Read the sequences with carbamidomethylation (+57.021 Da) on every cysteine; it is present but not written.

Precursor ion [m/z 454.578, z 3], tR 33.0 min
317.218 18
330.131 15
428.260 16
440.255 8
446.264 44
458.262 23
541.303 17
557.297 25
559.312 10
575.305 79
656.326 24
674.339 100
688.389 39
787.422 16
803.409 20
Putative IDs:
1. KSLETDLEEAVK (confidence 0.99)
Mods: none | Chemical formula: C58H100N14O23 | Theoretical neutral mass: 1360.7086 Da | Backbone bonds with an ion: 6 of 11 | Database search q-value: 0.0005 | Precursor neutral mass: 1360.712 Da
Ions assigned:
317.218 y(3)
446.264 y(4)
575.305 y(5)
688.389 y(6)
803.409 y(7)
458.262 b(4)
559.312 b(5)
674.339 b(6)
787.422 b(7)
557.297 y(5)-H2O
440.255 b(4)-H2O
541.303 b(5)-H2O
656.326 b(6)-H2O
330.131 int. EEA

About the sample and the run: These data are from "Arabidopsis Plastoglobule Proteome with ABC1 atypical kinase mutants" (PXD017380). The sample was sourced from Arabidopsis thaliana. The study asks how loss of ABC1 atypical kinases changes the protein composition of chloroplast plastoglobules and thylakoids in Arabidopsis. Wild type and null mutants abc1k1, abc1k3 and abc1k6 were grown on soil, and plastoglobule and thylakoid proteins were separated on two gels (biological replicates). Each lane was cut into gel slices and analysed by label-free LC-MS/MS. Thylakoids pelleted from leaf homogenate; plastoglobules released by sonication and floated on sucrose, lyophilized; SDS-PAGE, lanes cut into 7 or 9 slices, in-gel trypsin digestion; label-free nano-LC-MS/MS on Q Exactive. Conditions of this sample: strain: Col-0; time: 2.5 weeks growth; medium: soil, 16 hour photoperiod. The sample was digested using trypsin. Analysis was carried out on Q Exactive.